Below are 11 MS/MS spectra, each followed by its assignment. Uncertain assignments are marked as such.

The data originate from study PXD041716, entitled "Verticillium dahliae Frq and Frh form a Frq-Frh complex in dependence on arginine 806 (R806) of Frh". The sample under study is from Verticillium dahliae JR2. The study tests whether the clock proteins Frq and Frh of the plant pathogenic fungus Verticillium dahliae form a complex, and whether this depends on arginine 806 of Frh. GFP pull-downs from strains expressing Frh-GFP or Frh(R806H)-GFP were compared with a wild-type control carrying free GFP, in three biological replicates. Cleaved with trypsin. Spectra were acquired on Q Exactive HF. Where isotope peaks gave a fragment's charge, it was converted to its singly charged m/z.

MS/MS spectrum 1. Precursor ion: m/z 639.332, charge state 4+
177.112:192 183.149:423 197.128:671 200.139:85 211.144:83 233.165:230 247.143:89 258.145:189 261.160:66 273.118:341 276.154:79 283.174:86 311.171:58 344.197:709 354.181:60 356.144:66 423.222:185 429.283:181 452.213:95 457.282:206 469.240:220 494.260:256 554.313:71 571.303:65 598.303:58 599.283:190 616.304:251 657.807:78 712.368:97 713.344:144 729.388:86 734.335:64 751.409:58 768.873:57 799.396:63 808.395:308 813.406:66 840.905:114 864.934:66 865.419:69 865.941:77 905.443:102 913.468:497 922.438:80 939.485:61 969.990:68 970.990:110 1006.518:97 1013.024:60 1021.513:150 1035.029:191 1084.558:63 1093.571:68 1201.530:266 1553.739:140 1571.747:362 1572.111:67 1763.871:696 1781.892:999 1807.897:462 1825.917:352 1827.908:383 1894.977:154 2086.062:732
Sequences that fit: unknown

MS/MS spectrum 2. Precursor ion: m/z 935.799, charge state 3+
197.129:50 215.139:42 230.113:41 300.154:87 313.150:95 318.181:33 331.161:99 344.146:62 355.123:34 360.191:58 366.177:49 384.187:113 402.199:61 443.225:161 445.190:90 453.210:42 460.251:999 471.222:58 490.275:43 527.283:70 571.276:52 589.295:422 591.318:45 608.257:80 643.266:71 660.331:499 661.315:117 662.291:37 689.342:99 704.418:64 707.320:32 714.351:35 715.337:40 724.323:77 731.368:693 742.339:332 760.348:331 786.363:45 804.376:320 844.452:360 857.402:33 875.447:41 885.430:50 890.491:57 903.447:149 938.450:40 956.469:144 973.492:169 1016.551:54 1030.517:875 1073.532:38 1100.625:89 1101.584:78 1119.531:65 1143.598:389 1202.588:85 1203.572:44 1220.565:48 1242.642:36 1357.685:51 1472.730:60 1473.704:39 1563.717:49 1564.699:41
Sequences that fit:
1. SAATASGDVPVYTLDDVLGELAAEPTSR: 0.99
Bond coverage: 18 of 27; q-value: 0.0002; Species: Verticillium dahliae
Identified fragments: VP internal 197.129, TL internal 215.139, b3 230.113, LGE internal 300.154, b4-H2O 313.150, b4 331.161, LDD internal 344.146, PVY internal 360.191, b5-H2O 384.187, b5 402.199, y4-NH3 443.225, TLDD internal 445.190, y4 460.251, b6-H2O 471.222, y5 589.295, b8-H2O 643.266, y6 660.331, y7 731.368, b9-H2O 742.339, b9 760.348, y8 844.452, b10 857.402, b11-H2O 938.450, b11 956.469, y9 973.492, y10 1030.517, b12 1119.531, y11 1143.598, y23(2+) 1202.588, y13 1357.685, y14 1472.730, b16 1563.717

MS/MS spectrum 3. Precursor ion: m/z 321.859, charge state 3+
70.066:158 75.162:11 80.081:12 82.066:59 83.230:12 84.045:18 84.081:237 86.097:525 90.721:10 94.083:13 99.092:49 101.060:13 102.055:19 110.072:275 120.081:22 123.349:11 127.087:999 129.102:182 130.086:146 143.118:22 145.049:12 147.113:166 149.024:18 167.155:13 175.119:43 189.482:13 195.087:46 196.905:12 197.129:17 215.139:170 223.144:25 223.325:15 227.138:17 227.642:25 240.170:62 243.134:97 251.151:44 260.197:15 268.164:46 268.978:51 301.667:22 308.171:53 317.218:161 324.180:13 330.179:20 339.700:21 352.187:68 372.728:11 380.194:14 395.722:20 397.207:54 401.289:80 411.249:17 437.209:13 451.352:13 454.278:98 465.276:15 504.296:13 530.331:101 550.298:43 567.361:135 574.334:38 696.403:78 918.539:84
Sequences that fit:
1. [+57.0215]-PLELHGLK: 0.70
Identified fragments: immonium P 70.066, immonium E-H2O 84.045, immonium K-NH3 84.081, immonium L/I 86.097, immonium E 102.055, immonium H 110.072, a1 127.087, y1-H2O 129.102, y1-NH3 130.086, y1 147.113, HG internal 195.087, LE-CO internal 215.139, y4(2+) 227.642, a2 240.170, LE internal 243.134, LH internal 251.151, y2 260.197, b2 268.164, LHG internal 308.171, y3 317.218, b5(2+) 324.180, y6-H2O(2+) 339.700, ELH internal 380.194, b3 397.207, y4 454.278, y5 567.361, y6 696.403

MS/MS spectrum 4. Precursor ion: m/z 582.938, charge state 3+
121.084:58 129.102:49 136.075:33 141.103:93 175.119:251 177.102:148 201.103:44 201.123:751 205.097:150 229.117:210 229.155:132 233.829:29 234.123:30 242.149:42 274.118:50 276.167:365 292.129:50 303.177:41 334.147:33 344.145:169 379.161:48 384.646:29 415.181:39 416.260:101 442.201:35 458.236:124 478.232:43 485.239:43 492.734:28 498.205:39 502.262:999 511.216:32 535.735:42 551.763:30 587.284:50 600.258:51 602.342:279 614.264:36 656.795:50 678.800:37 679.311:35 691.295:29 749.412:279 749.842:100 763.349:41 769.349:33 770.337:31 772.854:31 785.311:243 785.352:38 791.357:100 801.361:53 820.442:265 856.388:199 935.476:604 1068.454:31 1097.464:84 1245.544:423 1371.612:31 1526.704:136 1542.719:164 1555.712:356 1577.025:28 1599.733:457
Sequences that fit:
1. FGSVLENVVFDPETR and a calcium ion in place of two protons (+37.947 Da), position not fixed by the fragments: 0.90
Identified fragments: y1 175.119, a2 177.102, b2 205.097, b3-H2O 274.118, y2 276.167, b3 292.129, y4-NH3 485.239, y4 502.262, y5-NH3 600.258, y13-NH3(2+) 763.349, b7 785.311, y14-H2O(2+) 791.357, b11 1245.544, y13 1542.719, y14 1599.733

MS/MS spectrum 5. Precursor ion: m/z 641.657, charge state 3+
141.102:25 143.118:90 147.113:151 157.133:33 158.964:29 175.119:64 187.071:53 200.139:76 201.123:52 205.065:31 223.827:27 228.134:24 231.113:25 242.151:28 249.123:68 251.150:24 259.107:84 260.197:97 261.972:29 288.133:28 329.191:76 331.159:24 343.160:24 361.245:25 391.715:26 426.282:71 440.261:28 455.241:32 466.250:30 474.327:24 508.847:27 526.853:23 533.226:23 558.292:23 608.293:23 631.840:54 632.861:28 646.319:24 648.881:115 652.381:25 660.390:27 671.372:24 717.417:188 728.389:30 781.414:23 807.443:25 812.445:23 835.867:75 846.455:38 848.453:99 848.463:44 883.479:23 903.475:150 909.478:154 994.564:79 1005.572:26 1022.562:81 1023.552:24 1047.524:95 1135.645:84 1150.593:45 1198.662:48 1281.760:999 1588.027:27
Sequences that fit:
1. SKDINIGM[+15.9949]GSGEGGELTLK as its M+1 isotope: 0.99
Bond coverage: 13 of 18; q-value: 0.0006; Species: Verticillium dahliae
Identified fragments: y1 147.113, y2 260.197, b3 331.159, DIN internal 343.160, y3 361.245, y4 474.327, b5 558.292, y6 660.390, b6 671.372, y7 717.417, b7 728.389, y8 846.455, y9 903.475, y11 1047.524

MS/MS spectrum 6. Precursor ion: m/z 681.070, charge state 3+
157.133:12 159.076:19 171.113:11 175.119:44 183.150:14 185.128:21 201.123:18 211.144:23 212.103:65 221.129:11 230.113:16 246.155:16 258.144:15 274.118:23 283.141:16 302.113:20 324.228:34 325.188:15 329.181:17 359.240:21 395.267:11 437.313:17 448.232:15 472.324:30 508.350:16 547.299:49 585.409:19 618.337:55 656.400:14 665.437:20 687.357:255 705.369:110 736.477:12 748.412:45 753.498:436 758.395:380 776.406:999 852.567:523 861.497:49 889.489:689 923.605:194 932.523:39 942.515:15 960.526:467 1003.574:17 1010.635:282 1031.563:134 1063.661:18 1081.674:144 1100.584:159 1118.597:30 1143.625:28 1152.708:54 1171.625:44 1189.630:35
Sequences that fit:
1. [+57.0215]-RYAVASALAASAVAPLLLAR: 0.75
Identified fragments: AL-CO internal 157.133, AS internal 159.076, AV internal 171.113, y1 175.119, PL-CO internal 183.150, AL internal 185.128, PL internal 211.144, ASA-H2O internal 212.103, ASA internal 230.113, y2 246.155, VAS internal 258.144, PLL internal 324.228, AVAS internal 329.181, y3 359.240, APLL internal 395.267, PLLL internal 437.313, b3 448.232, y4 472.324, PLLLA internal 508.350, b4 547.299, y5 585.409, b5 618.337, y6-NH3 665.437, b6-H2O 687.357, b6 705.369, y7-NH3 736.477, a7 748.412, y7 753.498, b7-H2O 758.395, b7 776.406, y8 852.567, a8 861.497, b8 889.489, y9 923.605, b9-H2O 942.515, b9 960.526, a10 1003.574, y10 1010.635, b10 1031.563, y11-H2O 1063.661, y11 1081.674, b11-H2O 1100.584, b11 1118.597, y12 1152.708, b12-H2O 1171.625, b12 1189.630

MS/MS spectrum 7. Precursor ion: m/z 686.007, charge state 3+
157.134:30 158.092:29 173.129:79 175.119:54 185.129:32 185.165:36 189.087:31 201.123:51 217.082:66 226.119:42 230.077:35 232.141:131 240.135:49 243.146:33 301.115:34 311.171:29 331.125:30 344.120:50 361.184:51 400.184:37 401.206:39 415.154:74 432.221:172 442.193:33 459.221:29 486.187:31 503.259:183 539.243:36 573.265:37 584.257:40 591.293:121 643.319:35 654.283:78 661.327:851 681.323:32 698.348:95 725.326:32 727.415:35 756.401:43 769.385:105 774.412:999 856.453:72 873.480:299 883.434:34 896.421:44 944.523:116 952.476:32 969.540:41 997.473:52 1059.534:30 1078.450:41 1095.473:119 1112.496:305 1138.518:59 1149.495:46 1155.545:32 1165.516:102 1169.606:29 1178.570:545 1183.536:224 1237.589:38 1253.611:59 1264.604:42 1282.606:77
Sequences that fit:
1. TDNKPAAANNDAVLASAAEGR: 0.99
Bond coverage: 16 of 20; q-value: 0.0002; Species: Verticillium dahliae
Identified fragments: LA-CO internal 157.134, y1-NH3 158.092, y1 175.119, LA internal 185.129, a2 189.087, b2 217.082, DN internal 230.077, y2 232.141, PAA internal 240.135, NK internal 243.146, NDA internal 301.115, PAAA internal 311.171, b3 331.125, NND internal 344.120, y3 361.184, NDAV internal 400.184, y4 432.221, b4-NH3 442.193, b4 459.221, y5 503.259, b5-NH3 539.243, y6-NH3 573.265, y7-H2O 643.319, y7 661.327, b7-NH3 681.323, b7 698.348, y8-H2O 756.401, b8 769.385, y8 774.412, y9-NH3 856.453, y9 873.480, b9 883.434, y10 944.523, b10 997.473, b11-NH3 1095.473, b11 1112.496, a12 1155.545, b12-H2O 1165.516, b12 1183.536, b13-H2O 1264.604, b13 1282.606

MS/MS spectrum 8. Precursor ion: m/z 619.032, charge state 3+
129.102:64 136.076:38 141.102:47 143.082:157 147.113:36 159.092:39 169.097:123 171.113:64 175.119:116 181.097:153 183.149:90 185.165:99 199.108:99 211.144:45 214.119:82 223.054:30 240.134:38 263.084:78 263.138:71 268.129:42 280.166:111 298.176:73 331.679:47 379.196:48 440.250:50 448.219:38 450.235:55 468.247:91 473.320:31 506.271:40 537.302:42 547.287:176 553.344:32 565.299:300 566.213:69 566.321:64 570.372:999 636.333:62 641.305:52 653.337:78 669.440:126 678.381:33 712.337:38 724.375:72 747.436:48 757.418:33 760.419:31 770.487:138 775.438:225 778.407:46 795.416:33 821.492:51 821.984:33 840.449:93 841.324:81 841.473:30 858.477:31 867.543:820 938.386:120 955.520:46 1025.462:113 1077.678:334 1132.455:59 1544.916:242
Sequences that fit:
1. AAAPPPSSVPLPTVPLK[+57.0215]R: 0.75
Identified fragments: AP-CO internal 141.102, b2 143.082, AP internal 169.097, PT-CO internal 171.113, y1 175.119, PT-H2O internal 181.097, PL-CO internal 183.149, PT internal 199.108, PL internal 211.144, b3 214.119, AAP internal 240.134, PTV-H2O internal 280.166, PTV internal 298.176, PPPS internal 379.196, PPSSV internal 468.247, y3 473.320, y4-NH3 553.344, PPPSSV internal 565.299, y4 570.372, y5 669.440, y6 770.487, b9 778.407, y15(2+) 821.492, y7 867.543, y9 1077.678, y14 1544.916

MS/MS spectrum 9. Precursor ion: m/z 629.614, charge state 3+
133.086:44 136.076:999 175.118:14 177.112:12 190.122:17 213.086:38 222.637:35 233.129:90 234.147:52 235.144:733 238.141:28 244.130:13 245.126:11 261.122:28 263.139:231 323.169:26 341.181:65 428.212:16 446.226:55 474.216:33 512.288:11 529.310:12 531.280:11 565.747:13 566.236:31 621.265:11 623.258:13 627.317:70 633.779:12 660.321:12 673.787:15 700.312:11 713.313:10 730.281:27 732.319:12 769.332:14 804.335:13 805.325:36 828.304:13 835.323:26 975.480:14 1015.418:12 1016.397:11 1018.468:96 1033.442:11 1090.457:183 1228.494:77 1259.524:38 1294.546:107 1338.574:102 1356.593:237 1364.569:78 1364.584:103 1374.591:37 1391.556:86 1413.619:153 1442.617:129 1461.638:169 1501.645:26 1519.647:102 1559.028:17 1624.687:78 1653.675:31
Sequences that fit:
1. YVYPPFGIDFGFPDKS with a calcium ion in place of two protons (+37.947 Da); the site is not settled: 0.40
Identified fragments: immonium Y 136.076, PD internal 213.086, YP-CO internal 233.129, y2 234.147, a2 235.144, DK internal 244.130, b2-H2O 245.126, YP internal 261.122, b2 263.139, PDK internal 341.181, y4-H2O 428.212, y4 446.226, PPFGI internal 512.288, y12-H2O(2+) 673.787, y14-NH3(2+) 804.335, b9 1090.457, b11 1294.546, y12 1364.584, y13 1461.638, y14 1624.687

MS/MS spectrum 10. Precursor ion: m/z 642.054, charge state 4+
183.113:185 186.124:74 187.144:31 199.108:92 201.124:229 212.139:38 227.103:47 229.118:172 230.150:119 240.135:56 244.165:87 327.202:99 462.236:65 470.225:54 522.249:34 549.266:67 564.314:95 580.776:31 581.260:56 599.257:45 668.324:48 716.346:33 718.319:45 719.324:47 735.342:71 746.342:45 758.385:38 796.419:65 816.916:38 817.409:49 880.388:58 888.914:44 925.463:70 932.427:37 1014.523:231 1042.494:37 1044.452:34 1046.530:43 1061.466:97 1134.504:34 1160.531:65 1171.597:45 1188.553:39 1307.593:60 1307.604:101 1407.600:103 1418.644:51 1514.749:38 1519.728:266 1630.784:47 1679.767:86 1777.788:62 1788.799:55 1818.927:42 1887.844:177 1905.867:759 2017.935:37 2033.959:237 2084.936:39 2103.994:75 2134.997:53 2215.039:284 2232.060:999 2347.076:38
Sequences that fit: no peptide assigned

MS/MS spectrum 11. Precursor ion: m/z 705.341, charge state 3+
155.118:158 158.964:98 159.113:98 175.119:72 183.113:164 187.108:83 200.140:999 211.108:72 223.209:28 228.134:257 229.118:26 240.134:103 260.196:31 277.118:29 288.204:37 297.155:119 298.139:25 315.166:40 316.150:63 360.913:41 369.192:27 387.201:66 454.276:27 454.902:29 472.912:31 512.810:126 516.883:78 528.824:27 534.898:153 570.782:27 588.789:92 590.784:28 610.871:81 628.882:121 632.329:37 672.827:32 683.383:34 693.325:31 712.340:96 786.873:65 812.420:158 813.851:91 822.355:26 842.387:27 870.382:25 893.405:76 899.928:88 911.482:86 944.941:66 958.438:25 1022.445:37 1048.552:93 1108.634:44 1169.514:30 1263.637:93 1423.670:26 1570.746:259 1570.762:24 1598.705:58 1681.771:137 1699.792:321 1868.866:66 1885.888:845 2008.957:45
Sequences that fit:
1. NISVEFC[+57.0215]GGTHVEQTGHIK as its M+1 isotope: 0.99
Bond coverage: 12 of 18; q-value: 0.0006; Species: Verticillium dahliae
Identified fragments: SV-CO internal 159.113, SV internal 187.108, a2 200.140, b2-NH3 211.108, b2 228.134, VE internal 229.118, y2 260.196, EF internal 277.118, b3-H2O 297.155, b3-NH3 298.139, b3 315.166, SVE internal 316.150, y4 454.276, y12(2+) 632.329, y6 683.383, y13(2+) 712.340, y7 812.420, y16(2+) 899.928, y8 911.482, y9 1048.552, y12 1263.637, y13 1423.670, y14 1570.746, y15-H2O 1681.771, y15 1699.792, y17-NH3 1868.866, y17 1885.888